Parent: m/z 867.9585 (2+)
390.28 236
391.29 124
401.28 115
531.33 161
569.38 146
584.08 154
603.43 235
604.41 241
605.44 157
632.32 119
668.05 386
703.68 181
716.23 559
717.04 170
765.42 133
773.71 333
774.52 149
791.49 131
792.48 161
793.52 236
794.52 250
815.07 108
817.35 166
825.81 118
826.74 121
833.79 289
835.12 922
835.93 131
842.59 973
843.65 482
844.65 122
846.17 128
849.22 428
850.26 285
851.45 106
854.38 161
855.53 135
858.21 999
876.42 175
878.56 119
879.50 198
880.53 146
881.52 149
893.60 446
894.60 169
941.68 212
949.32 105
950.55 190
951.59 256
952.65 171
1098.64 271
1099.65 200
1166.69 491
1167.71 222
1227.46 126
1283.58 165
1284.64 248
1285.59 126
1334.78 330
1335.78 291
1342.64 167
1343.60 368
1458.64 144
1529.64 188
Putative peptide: SNQAPAPGAVPITPSTAR
Match probability: 90%
Mods: none
Chemical formula: C74H123N23O25
Intensity explained: 33%
Cleavages seen: 7 of 17
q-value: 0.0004
Measured neutral mass: 1733.902 Da
Peak identities:
y(8): 842.59
y(12): 1166.69
y(8) M+1: 843.65
b(10): 893.60
y(14)(2+): 668.05
y(14): 1334.78
y(14) M+1: 1335.78
b(9): 794.52
y(12) M+1: 1167.71
y(9): 941.68
y(15)(2+): 703.68
b(10) M+1: 894.60
y(5): 531.33
y(12)(2+): 584.08
b(6): 569.38
y(6): 632.32
b(4): 401.28

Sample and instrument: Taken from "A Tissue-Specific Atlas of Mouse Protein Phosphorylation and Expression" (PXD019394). Sample organism: Mus musculus. Sample conditions: run type: fraction series; material: brain; extract: whole proteome, in-gel tryptic digest; fraction: 2. Digestion was done with trypsin. How were the spectra acquired? On LTQ Orbitrap, using CID. Fragment tolerance: 0.5 m/z.